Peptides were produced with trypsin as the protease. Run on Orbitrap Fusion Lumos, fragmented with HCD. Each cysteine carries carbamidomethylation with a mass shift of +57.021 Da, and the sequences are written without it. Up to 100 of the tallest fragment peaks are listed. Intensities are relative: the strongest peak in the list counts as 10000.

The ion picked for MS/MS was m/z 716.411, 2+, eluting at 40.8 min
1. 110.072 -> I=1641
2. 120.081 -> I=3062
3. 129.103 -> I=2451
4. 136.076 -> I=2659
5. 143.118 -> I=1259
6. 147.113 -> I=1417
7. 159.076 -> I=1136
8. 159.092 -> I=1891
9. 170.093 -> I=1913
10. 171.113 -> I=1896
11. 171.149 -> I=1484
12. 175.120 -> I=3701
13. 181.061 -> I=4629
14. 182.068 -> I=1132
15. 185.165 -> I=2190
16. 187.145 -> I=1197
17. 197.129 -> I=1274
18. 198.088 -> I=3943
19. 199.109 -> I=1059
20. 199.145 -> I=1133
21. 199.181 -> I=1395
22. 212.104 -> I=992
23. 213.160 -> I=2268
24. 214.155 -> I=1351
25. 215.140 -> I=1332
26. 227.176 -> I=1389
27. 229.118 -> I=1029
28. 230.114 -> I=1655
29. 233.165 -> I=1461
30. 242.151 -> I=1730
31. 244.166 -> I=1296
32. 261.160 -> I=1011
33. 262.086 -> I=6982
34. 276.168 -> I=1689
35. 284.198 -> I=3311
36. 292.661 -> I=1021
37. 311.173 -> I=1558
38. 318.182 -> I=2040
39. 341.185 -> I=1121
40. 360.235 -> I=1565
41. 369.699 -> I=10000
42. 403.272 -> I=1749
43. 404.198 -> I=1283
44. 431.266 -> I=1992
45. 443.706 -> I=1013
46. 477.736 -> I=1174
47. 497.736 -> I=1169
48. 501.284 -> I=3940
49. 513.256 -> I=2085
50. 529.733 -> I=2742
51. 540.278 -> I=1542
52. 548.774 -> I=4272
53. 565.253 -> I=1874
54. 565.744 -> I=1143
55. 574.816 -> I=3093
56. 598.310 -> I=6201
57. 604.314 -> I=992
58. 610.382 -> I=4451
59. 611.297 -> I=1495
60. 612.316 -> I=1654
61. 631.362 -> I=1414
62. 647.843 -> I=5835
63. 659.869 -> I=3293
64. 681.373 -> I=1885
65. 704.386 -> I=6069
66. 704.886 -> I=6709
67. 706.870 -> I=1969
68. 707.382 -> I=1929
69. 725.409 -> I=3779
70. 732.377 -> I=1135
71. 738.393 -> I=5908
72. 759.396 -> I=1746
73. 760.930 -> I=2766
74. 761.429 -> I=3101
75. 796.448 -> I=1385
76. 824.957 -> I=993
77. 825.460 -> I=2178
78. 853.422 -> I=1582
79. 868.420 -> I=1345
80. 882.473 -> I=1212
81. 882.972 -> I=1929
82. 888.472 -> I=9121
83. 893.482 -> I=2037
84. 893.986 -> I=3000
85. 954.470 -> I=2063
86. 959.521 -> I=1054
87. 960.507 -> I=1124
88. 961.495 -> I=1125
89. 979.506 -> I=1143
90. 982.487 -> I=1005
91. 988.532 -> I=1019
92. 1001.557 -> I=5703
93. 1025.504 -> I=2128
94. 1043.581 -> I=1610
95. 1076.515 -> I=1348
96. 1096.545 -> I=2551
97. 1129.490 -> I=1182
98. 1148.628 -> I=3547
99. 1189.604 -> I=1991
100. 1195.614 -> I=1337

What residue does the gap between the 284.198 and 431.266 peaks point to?
Peak-to-peak difference 147.068; matches phenylalanine (F), residue mass 147.068.

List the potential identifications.
IGLFLYDHLGKR
Estimated probability: 99%
Lower-ranked matches: none close

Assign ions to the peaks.
175.120 → y1
360.235 → y3
610.382 → y5
725.409 → y6
888.472 → y7
1001.557 → y8
501.284 → y8^2
1148.628 → y9
574.816 → y9^2
631.362 → y10^2
659.869 → y11^2
171.113 → b2
284.198 → b3
431.266 → b4
143.118 → a2
403.272 → a4
318.182 → int GLF
110.072 → immonium H
120.081 → immonium F
136.076 → immonium Y